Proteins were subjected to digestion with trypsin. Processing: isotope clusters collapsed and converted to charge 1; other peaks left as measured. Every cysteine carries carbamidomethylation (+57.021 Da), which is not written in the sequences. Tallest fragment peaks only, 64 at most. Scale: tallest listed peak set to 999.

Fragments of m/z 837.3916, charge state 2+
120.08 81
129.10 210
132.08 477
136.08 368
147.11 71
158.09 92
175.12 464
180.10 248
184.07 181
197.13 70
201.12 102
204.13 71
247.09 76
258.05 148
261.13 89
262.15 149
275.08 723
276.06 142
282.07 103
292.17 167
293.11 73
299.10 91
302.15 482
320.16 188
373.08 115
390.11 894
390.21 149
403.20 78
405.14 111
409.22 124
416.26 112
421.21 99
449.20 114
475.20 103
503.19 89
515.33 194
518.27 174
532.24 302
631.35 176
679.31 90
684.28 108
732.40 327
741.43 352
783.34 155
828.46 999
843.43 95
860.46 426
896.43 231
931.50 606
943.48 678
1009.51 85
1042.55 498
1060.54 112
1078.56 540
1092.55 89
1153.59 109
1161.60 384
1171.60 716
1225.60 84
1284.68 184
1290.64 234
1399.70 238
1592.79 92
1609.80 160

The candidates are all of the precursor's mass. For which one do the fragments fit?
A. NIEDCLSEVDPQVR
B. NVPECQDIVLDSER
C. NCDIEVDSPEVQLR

Result: C, NCDIEVDSPEVQLR. The b and y ions that match come to 2 for A, 1 for B and 13 for C.

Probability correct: 0.99
Explained peaks: y7 (828.46), b3 (390.11), b2 (275.08), y10 (1171.60), y8 (943.48), y9 (1042.55), y1 (175.12), y6 (741.43), y12 (1399.70), y4 (515.33), y11 (1284.68), b2-NH3 (258.05), b3-NH3 (373.08), y3 (416.26), y10-H2O (1153.59), a4 (475.20), y1-NH3 (158.09), b4 (503.19), a2 (247.09)